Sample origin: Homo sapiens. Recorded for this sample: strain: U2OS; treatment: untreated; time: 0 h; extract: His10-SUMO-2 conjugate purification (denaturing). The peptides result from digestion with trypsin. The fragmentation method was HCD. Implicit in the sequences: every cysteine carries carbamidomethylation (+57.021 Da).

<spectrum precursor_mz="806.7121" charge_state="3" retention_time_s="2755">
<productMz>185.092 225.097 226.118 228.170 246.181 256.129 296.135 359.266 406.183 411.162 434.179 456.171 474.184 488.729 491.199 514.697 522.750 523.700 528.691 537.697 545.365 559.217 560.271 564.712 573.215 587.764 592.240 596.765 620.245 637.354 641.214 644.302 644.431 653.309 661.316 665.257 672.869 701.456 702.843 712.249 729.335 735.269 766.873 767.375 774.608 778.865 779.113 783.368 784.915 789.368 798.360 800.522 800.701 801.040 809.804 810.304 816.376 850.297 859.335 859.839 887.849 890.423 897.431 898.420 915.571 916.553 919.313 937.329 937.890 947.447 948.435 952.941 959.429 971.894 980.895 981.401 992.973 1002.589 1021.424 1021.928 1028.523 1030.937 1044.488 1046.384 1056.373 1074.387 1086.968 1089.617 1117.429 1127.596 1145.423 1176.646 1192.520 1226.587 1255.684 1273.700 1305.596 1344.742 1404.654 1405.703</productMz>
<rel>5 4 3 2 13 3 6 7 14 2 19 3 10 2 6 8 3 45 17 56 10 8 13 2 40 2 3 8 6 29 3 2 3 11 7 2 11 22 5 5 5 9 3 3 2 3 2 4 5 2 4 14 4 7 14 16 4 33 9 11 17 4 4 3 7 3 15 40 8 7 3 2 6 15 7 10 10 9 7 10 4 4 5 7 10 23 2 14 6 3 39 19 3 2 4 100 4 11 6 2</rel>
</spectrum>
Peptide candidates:
1. (-17.03)-QNAHGEDDSHAPSSSDVGVSVIVK [confident]
Modified residues: cyclisation to pyroglutamate on the N-terminus; Formula: C100H156N30O40; Calculated mass: 2417.1095 Da; Precursor error: +2.0 ppm; Protein match: Zinc finger protein 532 (ZNF532, Q9HCE3); Protein positions: 43-66; Organism: Homo sapiens; Neutral mass: 2417.114 Da; Order not shown by the fragments: Q1-H4, S15-D16, V23-K24
Fragment annotation: y2 (246.181), y3 (359.266), y5 (545.365), y6 (644.431), y7 (701.456), y8 (800.522), y10 (1002.589), y11 (1089.617), y12 (1176.646), y13 (1273.700), y13 2+ (637.354), y14 (1344.742), y14 2+ (672.869), y16 2+ (784.915), y20 2+ (992.973), b4 (434.179), b5 (491.199), b6 (620.245), b7 (735.269), b8 (850.297), b9 (937.329), b10 (1074.387), b10 2+ (537.697), b11 (1145.423), b11 2+ (573.215), b13 2+ (665.257), b16 2+ (809.804), b17 2+ (859.335), b18 2+ (887.849), b20 2+ (980.895), b22 2+ (1086.968), y2-H2O (228.170), y13-H2O (1255.684), b9-H2O (919.313), b10-H2O (1056.373), b10-H2O 2+ (528.691), b20-H2O 2+ (971.894), b21-H2O 2+ (1021.424), b21-NH3 2+ (1021.928), a4 (406.183), a11 (1117.429), parent-H2O 3+ (800.701), parent-NH3 3+ (801.040), internal-PS (185.092), internal-SH (225.097), internal-APS (256.129), internal-SHA (296.135), internal-DSHA (411.162), internal-PSSSD (474.184), b16 2+ isotope (810.304), b17 2+ isotope (859.839), b20 2+ isotope (981.401)